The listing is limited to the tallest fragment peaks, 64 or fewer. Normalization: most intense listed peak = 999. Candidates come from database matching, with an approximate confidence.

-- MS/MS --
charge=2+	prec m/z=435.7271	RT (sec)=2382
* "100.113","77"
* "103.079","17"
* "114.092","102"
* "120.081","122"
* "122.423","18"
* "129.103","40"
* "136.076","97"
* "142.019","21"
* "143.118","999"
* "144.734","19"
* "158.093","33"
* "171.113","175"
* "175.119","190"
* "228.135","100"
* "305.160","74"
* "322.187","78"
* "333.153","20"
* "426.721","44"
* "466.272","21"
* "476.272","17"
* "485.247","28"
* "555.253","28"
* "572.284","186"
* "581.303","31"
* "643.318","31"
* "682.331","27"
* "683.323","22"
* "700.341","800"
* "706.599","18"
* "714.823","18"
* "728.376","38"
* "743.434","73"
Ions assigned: 120.081 is F immonium | 136.076 is Y immonium | 143.118 is a(2) | 158.093 is y(1)-NH3 | 171.113 is b(2) | 175.119 is y(1) | 228.135 is b(3) | 305.160 is y(2)-NH3 | 322.187 is y(2) | 426.721 is parent-H2O++ | 485.247 is y(3) | 555.253 is y(4)-NH3 | 572.284 is y(4) | 643.318 is y(5) | 682.331 is y(6)-H2O | 683.323 is y(6)-NH3 | 700.341 is y(6)
Sequence: GIGASYFR
ID confidence: very high, 99%
Formula: C40H59N11O11
Cleavages seen: 6 of 7
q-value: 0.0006
Source protein: Solute carrier family 25 member 35 (SLC25A35, Q3KQZ1)
Position in protein: 269-276
Taxon: Homo sapiens

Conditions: The specimen is from Homo sapiens. Protease: trypsin. Spectra from Q Exactive HF.